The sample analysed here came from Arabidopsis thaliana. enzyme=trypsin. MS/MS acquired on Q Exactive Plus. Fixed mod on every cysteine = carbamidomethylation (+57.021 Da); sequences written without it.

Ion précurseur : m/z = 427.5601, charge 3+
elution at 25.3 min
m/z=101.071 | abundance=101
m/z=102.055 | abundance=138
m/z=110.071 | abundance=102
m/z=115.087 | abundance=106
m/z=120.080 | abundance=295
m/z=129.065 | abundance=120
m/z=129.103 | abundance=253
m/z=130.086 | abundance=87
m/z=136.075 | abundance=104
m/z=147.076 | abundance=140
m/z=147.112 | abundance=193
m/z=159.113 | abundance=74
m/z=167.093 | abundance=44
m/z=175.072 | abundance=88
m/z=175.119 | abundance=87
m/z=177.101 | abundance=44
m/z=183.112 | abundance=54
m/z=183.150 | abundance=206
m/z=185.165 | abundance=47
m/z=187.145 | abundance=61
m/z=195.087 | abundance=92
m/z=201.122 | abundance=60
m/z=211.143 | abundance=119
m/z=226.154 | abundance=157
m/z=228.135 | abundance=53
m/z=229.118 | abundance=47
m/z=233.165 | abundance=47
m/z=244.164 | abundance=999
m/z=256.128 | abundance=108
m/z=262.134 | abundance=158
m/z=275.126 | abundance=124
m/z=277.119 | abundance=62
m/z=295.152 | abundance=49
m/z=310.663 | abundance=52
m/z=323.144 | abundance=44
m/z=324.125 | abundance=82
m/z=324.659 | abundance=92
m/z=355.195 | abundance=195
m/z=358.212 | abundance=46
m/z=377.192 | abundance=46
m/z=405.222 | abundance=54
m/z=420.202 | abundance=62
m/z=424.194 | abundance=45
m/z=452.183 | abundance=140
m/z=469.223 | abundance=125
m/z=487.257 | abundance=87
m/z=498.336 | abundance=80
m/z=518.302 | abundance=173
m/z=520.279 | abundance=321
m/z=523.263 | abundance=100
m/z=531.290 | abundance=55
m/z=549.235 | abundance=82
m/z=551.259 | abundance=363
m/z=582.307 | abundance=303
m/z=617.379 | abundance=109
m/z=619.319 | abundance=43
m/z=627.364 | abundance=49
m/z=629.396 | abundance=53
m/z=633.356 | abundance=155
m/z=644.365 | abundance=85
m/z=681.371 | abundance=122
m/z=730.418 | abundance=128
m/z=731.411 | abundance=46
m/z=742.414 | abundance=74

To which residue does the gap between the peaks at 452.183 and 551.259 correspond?
The gap amounts to 99.076; the matching residue is valine (V) at residue mass 99.068.

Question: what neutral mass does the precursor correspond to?
Using (m/z − 1.00728) × 3, the mass is 1279.658 Da.

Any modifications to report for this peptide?
No, nothing to report.

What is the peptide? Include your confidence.
  GAGHEVPLFEPK - secure, 99%

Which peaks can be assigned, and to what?
244.164  y2
551.259  b6
520.279  y4
120.080  Imm-F
129.103  y1-H2O
183.150  internal PL-CO
355.195  y3-H2O
147.112  y1
226.154  y2-H2O
633.356  y5
452.183  b5
102.055  Imm-E
730.418  y6
129.065  b2
211.143  internal PL
110.071  Imm-H
101.071  a2
523.263  a6
324.659  b7(2+)
195.087  internal GH
130.086  y1-NH3
277.119  internal FE
201.122  internal EV-CO
295.152  a4
229.118  internal EV
358.212  internal PLF
424.194  a5
323.144  b4
167.093  internal GH-CO